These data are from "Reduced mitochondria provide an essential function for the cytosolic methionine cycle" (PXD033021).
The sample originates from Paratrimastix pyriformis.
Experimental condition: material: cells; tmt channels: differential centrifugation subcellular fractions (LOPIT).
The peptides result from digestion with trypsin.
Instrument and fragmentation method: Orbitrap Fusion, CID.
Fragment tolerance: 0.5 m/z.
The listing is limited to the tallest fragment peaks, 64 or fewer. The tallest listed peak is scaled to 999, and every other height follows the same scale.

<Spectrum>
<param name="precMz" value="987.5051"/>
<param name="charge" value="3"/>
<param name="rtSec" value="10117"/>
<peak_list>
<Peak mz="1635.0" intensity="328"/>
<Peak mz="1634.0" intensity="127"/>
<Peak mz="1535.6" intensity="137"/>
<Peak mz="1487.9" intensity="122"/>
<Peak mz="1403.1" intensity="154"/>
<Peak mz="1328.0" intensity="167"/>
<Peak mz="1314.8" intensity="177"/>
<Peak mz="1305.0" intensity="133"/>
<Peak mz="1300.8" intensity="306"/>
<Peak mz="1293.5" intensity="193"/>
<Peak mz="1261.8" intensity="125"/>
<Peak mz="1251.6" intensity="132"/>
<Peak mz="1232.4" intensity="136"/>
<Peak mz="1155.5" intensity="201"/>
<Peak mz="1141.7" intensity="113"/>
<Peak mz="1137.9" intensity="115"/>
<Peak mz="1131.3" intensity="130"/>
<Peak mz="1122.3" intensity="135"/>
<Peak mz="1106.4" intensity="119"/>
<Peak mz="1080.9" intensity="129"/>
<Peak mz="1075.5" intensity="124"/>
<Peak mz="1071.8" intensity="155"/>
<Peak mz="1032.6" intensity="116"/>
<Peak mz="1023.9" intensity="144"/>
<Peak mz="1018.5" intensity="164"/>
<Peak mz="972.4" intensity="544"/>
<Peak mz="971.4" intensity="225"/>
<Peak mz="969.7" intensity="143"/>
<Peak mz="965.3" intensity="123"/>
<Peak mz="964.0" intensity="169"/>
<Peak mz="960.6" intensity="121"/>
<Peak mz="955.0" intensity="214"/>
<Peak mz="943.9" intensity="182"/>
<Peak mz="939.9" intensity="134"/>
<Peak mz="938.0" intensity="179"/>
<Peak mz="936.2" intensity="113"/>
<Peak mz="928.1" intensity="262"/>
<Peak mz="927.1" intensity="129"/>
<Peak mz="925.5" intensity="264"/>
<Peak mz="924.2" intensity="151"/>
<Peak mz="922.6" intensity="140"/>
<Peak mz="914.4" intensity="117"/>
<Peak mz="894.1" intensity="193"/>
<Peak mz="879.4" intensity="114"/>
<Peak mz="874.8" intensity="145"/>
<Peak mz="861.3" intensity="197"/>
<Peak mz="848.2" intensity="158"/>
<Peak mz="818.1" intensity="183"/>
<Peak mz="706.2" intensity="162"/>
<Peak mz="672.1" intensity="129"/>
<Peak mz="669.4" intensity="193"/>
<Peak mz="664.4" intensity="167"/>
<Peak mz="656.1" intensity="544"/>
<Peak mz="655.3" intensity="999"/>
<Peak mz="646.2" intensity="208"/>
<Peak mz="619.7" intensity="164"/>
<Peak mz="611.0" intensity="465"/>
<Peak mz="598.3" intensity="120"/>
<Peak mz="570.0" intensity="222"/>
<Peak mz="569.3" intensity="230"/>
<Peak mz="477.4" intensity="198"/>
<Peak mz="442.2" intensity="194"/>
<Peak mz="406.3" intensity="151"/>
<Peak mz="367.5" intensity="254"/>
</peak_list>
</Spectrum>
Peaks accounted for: y7 at 706.2 | y10 at 1018.5 | b4 at 598.3 | b5 at 669.4 | b11 at 1155.5 | b16++ at 879.4 | b18++ at 972.4 | a9 at 925.5
Assignment: (+229.16)-AEPAAAAAATTTAPWFNAPTNPAGFTTL [0.60]